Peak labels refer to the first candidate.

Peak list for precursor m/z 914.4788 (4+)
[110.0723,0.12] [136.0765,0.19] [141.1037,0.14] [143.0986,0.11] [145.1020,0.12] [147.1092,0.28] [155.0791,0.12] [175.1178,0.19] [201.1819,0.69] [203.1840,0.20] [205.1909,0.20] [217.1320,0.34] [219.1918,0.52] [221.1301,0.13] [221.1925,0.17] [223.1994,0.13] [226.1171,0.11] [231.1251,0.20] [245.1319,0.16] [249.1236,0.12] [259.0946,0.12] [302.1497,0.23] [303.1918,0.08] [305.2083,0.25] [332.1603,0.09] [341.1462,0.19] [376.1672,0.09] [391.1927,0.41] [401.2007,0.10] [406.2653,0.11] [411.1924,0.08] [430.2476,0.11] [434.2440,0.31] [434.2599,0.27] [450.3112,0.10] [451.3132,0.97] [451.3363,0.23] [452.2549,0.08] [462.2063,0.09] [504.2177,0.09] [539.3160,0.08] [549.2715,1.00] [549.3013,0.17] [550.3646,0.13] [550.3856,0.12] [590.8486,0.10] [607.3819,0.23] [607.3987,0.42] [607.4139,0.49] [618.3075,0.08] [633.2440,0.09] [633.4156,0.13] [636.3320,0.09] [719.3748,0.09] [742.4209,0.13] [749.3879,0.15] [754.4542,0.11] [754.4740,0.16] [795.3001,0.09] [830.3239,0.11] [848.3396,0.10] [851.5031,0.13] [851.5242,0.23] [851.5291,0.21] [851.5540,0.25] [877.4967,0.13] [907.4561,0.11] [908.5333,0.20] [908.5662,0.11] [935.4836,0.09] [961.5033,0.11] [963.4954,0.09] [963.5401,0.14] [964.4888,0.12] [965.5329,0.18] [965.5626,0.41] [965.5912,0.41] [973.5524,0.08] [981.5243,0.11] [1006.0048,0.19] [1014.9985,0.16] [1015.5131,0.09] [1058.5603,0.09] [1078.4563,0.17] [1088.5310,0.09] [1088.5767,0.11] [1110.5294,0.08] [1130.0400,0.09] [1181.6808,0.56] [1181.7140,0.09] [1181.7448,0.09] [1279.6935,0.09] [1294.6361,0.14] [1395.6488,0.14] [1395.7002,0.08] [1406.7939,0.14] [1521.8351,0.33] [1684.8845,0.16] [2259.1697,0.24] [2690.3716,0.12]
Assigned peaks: 136.0765 [immonium Y], 302.1497 [internal-GPF], 341.1462 [internal-PQD], 406.2653 [a1], 434.2599 [b1], 451.3132 [y1], 549.2715 [b2], 550.3856 [y2], 607.4139 [y3], 618.3075 [b3-H2O], 749.3879 [b4], 754.4740 [y4], 851.5291 [y5], 908.5662 [y6], 964.4888 [b12++], 965.5626 [y7], 1006.0048 [b13-H2O++], 1058.5603 [y18-H2O++], 1181.7140 [b5], 1406.7939 [b7], 1521.8351 [b8], 1684.8845 [b9], 2259.1697 [b15-H2O], 2690.3716 [b19]
Shortlist:
1) [+304.2054]-EN[+0.9840]SLK[+304.2054]PQDYEGGTFTVSNLGGPFGVK[+304.2054] (confidence 0.98)
Molecular formula: C143[13C]21H256N39[15N]3O51
Calculated mass: 3653.9345 Da
Mass error: -13.2 ppm
Explained intensity: 33%
Cleavages seen: 15 of 25
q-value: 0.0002
Measured neutral mass: 3653.886 Da

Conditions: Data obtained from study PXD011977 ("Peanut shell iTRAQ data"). The sample analysed here came from Arachis hypogaea. The protease used was trypsin. Measurements were performed with TripleTOF 5600 as the instrument.